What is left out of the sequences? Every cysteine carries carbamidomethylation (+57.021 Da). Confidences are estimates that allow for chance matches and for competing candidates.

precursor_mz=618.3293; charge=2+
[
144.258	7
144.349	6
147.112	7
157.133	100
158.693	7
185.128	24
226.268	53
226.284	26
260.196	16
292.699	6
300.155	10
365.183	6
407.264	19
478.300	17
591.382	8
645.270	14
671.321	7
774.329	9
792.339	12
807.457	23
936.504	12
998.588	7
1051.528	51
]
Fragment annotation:
147.112  y1 +K
260.196  y2 +L
407.264  y3 +F
478.300  y4 +A
591.382  y5 +I
807.457  y7 +TD
936.504  y8 +E
1051.528  y9 +D
185.128  b2 +AL
300.155  b3 +D
645.270  b6 +ETD
157.133  a2
Possible identities:
* ALDETDIAFLK: 99%
Mods: none; Molecular formula: C56H90N12O19; Calculated mass: 1234.6445 Da; Precursor error: -0.4 ppm; Explained intensity: 67%; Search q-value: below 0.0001; Source protein: AAA+ ATPase domain-containing protein (CHLRE_14g625400v5, A8IV67); Species: Chlamydomonas reinhardtii; Measured neutral mass: 1234.644 Da

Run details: Species in the dataset: Synechocystis sp. PCC 6803 and Chlamydomonas reinhardtii. Digitonin lysis, anti-VIPP1 (Protein A Dynabeads) or anti-FLAG M2 immunoprecipitation, SDS-PAGE, in-gel reduction, alkylation and trypsin digestion; nano-LC C18 with Orbitrap Exploris 480 FAIMS DDA or Orbitrap Astral DIA. Sample conditions: extract: co-immunoprecipitation eluate, in-gel trypsin digest. Proteolytic enzyme: trypsin. The fragmentation method was HCD.